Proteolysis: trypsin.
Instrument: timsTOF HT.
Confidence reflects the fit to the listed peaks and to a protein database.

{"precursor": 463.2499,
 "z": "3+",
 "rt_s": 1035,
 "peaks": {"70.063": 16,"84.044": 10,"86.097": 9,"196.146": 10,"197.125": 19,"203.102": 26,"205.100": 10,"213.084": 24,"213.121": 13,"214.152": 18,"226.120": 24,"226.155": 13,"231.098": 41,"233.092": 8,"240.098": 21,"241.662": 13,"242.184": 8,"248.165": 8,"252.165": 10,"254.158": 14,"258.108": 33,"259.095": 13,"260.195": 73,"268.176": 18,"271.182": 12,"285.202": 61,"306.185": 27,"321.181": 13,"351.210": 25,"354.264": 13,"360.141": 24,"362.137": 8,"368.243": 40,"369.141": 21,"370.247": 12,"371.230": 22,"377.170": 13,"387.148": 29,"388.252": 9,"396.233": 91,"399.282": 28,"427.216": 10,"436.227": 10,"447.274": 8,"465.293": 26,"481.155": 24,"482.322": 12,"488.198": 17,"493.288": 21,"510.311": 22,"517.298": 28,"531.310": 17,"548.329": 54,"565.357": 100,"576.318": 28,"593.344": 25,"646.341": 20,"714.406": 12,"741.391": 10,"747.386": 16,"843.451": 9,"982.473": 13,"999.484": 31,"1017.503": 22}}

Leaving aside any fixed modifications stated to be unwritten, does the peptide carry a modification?
No, none.

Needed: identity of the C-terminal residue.
Lysine, K.

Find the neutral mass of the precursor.
Mass (neutral) 1386.728 Da, computed as (m/z − 1.00728) × 3.

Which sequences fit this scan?
RKPQMTEEQIK
Probability correct: 99%

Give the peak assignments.
260.195: y2; 285.202: b2; 387.148: int(EEQ); 517.298: y4; 360.141: int(TEE); 510.311: b4; 371.230: y3-17; 493.288: b4-17; 369.141: int(EEQ-18); 646.341: y5; 268.176: b2-17; 488.198: int(TEEQ); 70.063: imm P; 747.386: y6; 321.181: b5^2; 982.473: b8-18; 354.264: a3; 482.322: a4; 370.247: y3-18; 84.044: imm E-18; 436.227: b7^2; 427.216: b7-18^2; 388.252: y3; 86.097: imm L/I; 362.137: int(MTE); 242.184: y2-18

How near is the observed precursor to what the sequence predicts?
Theoretical m/z = 463.2503, thus error = -0.8 ppm.

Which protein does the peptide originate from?
Albumin (ALB, P19121, Gallus gallus), residues 563 to 573; the same sequence is also encoded elsewhere (other genes: 1).